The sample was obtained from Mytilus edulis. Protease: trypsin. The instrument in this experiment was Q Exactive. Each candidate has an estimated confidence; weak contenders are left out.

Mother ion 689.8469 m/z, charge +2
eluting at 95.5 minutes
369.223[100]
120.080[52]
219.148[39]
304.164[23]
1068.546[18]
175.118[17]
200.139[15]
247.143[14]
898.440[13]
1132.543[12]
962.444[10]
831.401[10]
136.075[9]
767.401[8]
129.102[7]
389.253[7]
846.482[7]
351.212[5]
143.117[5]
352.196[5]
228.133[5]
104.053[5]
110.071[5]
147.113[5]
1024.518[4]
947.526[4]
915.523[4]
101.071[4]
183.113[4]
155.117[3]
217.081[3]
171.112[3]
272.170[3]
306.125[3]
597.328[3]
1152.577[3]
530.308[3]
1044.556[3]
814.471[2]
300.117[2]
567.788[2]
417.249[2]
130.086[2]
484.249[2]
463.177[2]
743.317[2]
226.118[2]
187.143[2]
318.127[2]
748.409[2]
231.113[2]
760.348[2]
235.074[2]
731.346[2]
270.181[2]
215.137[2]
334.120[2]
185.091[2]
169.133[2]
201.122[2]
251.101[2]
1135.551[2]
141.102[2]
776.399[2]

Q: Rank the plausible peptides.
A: FVGLMSM[Oxidation]IDPPR
Probability correct: 0.98
Could also be: n/a

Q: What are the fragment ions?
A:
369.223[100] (y3)
120.080[52] (immonium F)
219.148[39] (a2)
304.164[23] (b3)
1068.546[18] (y10-CH4SO)
175.118[17] (y1)
200.139[15] (unassigned)
247.143[14] (b2)
898.440[13] (y8-CH4SO)
1132.543[12] (y10)
962.444[10] (y8)
831.401[10] (y7)
136.075[9] (unassigned)
767.401[8] (y7-CH4SO)
129.102[7] (unassigned)
389.253[7] (a4)
846.482[7] (unassigned)
351.212[5] (y3-H2O)
143.117[5] (internal-GL-CO)
352.196[5] (y3-NH3)
228.133[5] (unassigned)
104.053[5] (immonium M)
110.071[5] (unassigned)
147.113[5] (unassigned)
1024.518[4] (unassigned)
947.526[4] (unassigned)
915.523[4] (unassigned)
101.071[4] (unassigned)
183.113[4] (unassigned)
155.117[3] (unassigned)
217.081[3] (unassigned)
171.112[3] (internal-GL)
272.170[3] (y2)
306.125[3] (unassigned)
597.328[3] (y5)
1152.577[3] (unassigned)
530.308[3] (unassigned)
1044.556[3] (unassigned)
814.471[2] (unassigned)
300.117[2] (unassigned)
567.788[2] (unassigned)
417.249[2] (b4)
130.086[2] (unassigned)
484.249[2] (y4)
463.177[2] (unassigned)
743.317[2] (unassigned)
226.118[2] (unassigned)
187.143[2] (unassigned)
318.127[2] (unassigned)
748.409[2] (unassigned)
231.113[2] (unassigned)
760.348[2] (unassigned)
235.074[2] (internal-SM[Oxidation])
731.346[2] (unassigned)
270.181[2] (internal-VGL)
215.137[2] (unassigned)
334.120[2] (unassigned)
185.091[2] (unassigned)
169.133[2] (unassigned)
201.122[2] (unassigned)
251.101[2] (unassigned)
1135.551[2] (unassigned)
141.102[2] (unassigned)
776.399[2] (unassigned)

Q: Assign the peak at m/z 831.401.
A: Assignment for m/z 831.401: y7, i.e. the last 7 residues (SMIDPPR), charge 1+.